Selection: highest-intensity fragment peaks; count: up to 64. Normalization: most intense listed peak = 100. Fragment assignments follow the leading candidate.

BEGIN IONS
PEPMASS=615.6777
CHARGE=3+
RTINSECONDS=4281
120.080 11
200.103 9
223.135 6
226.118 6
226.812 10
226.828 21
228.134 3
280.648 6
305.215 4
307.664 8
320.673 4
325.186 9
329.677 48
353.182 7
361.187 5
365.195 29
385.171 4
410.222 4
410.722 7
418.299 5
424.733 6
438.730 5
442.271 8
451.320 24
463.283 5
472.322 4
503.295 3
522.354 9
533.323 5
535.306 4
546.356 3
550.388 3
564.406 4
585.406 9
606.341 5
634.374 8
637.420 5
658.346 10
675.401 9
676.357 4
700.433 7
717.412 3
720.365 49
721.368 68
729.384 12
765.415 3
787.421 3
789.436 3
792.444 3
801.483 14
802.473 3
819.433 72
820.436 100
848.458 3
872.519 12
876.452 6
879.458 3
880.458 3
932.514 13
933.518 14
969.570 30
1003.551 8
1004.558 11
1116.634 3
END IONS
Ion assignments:
472.322  y4
585.406  y5 +L
700.433  y6 +D
801.483  y7 +T
872.519  y8 +A
969.570  y9 +P
1116.634  y10 +F
442.271  b1 +[TMTpro]-H
658.346  b3 +TD
329.677  b3++
729.384  b4 +A
365.195  b4++
876.452  b5 +F
438.730  b5++
320.673  b3-H2O++
848.458  a5
385.171  PATD internal
120.080  F immonium
305.215  tag ion
Proposed sequence: [TMTpro]-HTDAFPATDLIIAR
Assignment confidence: 0.99
Other contenders: -
PTMs: a TMTpro tag on the N-terminus | Molecular formula: C77[13C]7H134N20[15N]2O24 | Share of listed intensity explained: 29% | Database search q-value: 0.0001 | Source protein: DNA-3-methyladenine glycosylase II (Bd0253, Q6MR46) | Organism: Bdellovibrio bacteriovorus

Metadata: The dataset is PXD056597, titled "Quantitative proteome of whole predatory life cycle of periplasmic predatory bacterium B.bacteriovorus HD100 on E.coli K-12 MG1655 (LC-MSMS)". Source organism: Bdellovibrio bacteriovorus HD100. The sample: strain: HD100 and K-12 MG1655; material: cell pellet; genotype: wild type; medium: Ca/HEPES buffer. The proteins were cleaved with trypsin. What were the spectra measured on? Orbitrap Fusion Lumos.